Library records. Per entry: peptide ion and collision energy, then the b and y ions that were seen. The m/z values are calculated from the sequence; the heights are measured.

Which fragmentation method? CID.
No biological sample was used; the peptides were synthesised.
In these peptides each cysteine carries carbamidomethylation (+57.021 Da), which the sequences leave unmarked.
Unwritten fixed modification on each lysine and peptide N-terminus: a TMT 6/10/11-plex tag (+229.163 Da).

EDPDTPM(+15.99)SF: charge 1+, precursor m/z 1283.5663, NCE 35
359.213   10 <b1>; 474.240   670 <b2>; 497.206   70 <y4>; 571.292   10 <b3>; 598.254   20 <y5>; 686.319   1000 <b4>; 787.367   440 <b5>; 810.334   230 <y7>;
884.420   10 <b6>; 925.361   70 <y8>; 1031.455   60 <b7>; 1118.487   90 <b8>

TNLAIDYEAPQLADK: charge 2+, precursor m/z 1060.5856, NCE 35
331.218   20 <b1>; 376.276   360 <y1>; 445.261   110 <b2>; 491.303   90 <y2>; 558.345   210 <b3>; 562.340   110 <y3>; 629.382   400 <b4>; 675.424   70 <y4>;
742.466   310 <b5>; 803.482   30 <y5>; 857.493   1000 <b6>; 900.535   720 <y6>; 971.572   400 <y7>; 1020.556   180 <b7>; 1100.615   150 <y8>; 1149.599   420 <b8>;
1220.636   610 <b9>; 1263.678   800 <y9>; 1317.689   20 <b10>; 1378.705   380 <y10>; 1445.747   40 <b11>; 1491.789   190 <y11>; 1558.831   80 <b12>; 1562.826   150 <y12>;
1629.869   70 <b13>; 1675.910   20 <y13>; 1744.896   350 <b14>; 1789.953   30 <y14>

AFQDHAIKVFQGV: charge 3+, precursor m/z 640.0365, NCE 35
303.166   47 <y3>; 414.714   861 <b5++>; 448.276   47 <b2>; 450.235   1000 <y4>; 506.774   256 <b7++>; 545.845   93 <y8++>; 549.303   70 <y5>; 576.334   279 <b3>;
614.374   93 <y9++>; 671.888   47 <y10++>; 685.403   721 <b8++>; 691.361   442 <b4>; 734.937   651 <b9++>; 735.917   186 <y11++>; 808.472   442 <b10++>; 809.451   163 <y12++>;
828.420   93 <b5>; 872.501   70 <b11++>; 906.561   302 <y6>; 1019.645   209 <y7>; 1090.682   116 <y8>

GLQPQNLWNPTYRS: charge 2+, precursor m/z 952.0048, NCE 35
287.192   50 <b1>; 400.276   170 <b2>; 462.222   10 <y7++>; 518.764   20 <y8++>; 526.262   10 <y4>; 528.334   460 <b3>; 623.315   280 <y5>; 639.815   10 <y10++>;
688.341   10 <y11++>; 737.358   170 <y6>; 752.371   30 <y12++>; 753.446   120 <b5>; 808.913   40 <y13++>; 867.489   150 <b6>; 899.484   350 <b13++>; 923.437   240 <y7>;
980.573   170 <b7>; 1036.521   60 <y8>; 1150.564   90 <y9>; 1166.652   180 <b8>; 1278.623   50 <y10>; 1280.695   430 <b9>; 1375.675   1000 <y11>; 1377.748   40 <b10>;
1478.795   30 <b11>; 1503.734   140 <y12>; 1616.818   40 <y13>; 1641.859   20 <b12>

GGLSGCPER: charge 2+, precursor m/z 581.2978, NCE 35
175.119   180 <y1>; 287.192   70 <b1>; 304.162   20 <y2>; 309.637   20 <y5++>; 344.213   110 <b2>; 353.153   10 <y6++>; 401.214   90 <y3>; 438.206   40 <y8++>;
457.297   220 <b3>; 544.329   230 <b4>; 561.245   30 <y4>; 601.351   120 <b5>; 618.266   110 <y5>; 705.298   160 <y6>; 761.381   1000 <b6>; 818.383   80 <y7>;
858.434   70 <b7>; 875.404   120 <y8>; 987.477   660 <b8>